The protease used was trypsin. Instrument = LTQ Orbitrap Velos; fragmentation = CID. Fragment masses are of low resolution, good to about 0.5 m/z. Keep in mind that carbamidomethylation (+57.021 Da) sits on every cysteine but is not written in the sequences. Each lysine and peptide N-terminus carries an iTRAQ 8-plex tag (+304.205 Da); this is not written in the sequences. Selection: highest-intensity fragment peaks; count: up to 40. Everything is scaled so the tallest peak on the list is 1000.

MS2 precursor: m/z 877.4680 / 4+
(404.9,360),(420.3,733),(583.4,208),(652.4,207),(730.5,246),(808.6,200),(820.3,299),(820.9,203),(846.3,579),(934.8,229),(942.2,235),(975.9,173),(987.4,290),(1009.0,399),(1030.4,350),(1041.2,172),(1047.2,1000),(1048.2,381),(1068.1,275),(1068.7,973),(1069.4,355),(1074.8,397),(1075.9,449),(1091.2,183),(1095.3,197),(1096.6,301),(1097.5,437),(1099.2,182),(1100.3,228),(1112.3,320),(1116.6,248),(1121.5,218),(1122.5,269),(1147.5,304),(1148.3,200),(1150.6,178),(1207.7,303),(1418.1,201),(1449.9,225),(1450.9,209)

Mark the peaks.
652.4 -> y4; 808.6 -> y5 +R; 404.9 -> y5^2; 934.8 -> y14^2; 975.9 -> y20^3; 420.3 -> b1 +D; 583.4 -> b2 +Y; 730.5 -> b3 +F; 987.4 -> b5 +EQ; 1150.6 -> b6 +Y; 1207.7 -> b7 +G; 1112.3 -> b13^2

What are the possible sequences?
  DYFEQYGKIEVIEIM[Oxidation]TDRGSGK (99%)